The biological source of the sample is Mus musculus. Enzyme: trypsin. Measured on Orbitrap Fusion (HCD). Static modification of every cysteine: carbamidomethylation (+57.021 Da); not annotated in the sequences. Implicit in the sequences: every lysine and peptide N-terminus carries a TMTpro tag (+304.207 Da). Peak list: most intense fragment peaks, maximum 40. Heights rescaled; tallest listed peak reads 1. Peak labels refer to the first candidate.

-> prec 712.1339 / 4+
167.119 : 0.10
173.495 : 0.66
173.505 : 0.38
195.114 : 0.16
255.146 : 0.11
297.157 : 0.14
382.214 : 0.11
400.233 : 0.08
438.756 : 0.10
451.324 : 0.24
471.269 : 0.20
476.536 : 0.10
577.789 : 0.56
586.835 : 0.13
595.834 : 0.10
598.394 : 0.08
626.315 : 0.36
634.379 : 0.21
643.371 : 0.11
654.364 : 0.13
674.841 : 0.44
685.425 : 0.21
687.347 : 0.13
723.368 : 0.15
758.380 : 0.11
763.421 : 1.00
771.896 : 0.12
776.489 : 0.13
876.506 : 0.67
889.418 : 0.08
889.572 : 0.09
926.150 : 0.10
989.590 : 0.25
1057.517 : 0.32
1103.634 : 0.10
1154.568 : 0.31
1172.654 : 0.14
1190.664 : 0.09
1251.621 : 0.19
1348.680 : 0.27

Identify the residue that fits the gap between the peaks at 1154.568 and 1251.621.
The separation is 97.053, consistent with proline (P) at residue mass 97.053.

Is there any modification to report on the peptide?
No, none.

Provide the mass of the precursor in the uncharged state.
2844.506 Da, calculated as (m/z − 1.00728) × 4.

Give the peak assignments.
{"400.233": "y(4)", "471.269": "y(5)", "687.347": "y(7)", "758.380": "y(8)", "889.418": "y(9)", "1057.517": "y(11)", "1154.568": "y(12)", "577.789": "y(12)^2+", "1251.621": "y(13)", "626.315": "y(13)^2+", "1348.680": "y(14)", "674.841": "y(14)^2+", "723.368": "y(15)^2+", "771.896": "y(16)^2+", "634.379": "b(3)", "763.421": "b(4)", "876.506": "b(5)", "989.590": "b(6)", "1103.634": "b(7)", "1190.664": "b(8)", "255.146": "y(2)-17", "1172.654": "b(8)-18", "167.119": "internal PP-28", "195.114": "internal PP", "297.157": "internal AGAP"}

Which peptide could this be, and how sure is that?
SLEEILNSIPPPPPPAMASEAGAPR - 99%